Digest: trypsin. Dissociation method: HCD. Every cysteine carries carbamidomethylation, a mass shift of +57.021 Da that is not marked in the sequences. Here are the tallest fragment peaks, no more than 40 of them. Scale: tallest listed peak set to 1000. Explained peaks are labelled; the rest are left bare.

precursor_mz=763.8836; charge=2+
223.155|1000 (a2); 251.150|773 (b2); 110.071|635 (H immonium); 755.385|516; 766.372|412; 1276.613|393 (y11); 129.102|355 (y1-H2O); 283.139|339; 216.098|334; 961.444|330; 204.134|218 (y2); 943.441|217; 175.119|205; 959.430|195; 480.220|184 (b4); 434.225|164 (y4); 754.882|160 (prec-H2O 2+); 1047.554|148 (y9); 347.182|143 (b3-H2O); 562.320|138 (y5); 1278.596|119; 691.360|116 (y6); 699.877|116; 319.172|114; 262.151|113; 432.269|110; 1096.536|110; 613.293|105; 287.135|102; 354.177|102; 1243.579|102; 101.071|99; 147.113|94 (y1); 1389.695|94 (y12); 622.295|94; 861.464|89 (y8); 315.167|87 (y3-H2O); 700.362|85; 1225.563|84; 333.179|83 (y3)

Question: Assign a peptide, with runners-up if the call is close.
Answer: HINDWVAEKTEGK (0.99)